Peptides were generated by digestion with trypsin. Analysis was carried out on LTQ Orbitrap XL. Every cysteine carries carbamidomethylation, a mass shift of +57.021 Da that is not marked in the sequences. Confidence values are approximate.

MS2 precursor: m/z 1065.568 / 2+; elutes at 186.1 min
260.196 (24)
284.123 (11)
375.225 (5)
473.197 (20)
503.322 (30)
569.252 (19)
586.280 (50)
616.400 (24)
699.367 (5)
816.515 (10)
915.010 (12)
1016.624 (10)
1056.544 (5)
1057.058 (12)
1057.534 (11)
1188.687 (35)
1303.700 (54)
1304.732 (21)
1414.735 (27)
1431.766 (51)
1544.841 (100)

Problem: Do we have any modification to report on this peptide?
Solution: None.

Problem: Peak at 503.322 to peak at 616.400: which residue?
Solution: Measured gap 113.078 versus residue mass 113.084: a match to leucine or isoleucine (L/I).

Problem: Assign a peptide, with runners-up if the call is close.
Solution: DSVGNILQDGDTVTVIKDLK
Certainty: confident

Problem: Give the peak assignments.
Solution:
260.196 → y2
284.123 → b3-18
375.225 → y3
473.197 → b5
503.322 → y4
569.252 → b6-17
586.280 → b6
616.400 → y5
699.367 → b7
816.515 → y7
915.010 → y17^2
1016.624 → y9
1056.544 → precursor-18^2
1057.058 → precursor-17^2
1188.687 → y11
1303.700 → y12
1414.735 → y13-17
1431.766 → y13
1544.841 → y14

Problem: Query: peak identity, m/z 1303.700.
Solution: The signal at m/z 1303.700 corresponds to y12, namely the last 12 residues (DGDTVTVIKDLK), charge 1+.

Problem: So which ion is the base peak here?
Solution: At m/z 1544.841: y14, corresponding to the last 14 residues (LQDGDTVTVIKDLK), charge 1+.

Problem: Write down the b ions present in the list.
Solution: b5, b6 and b7.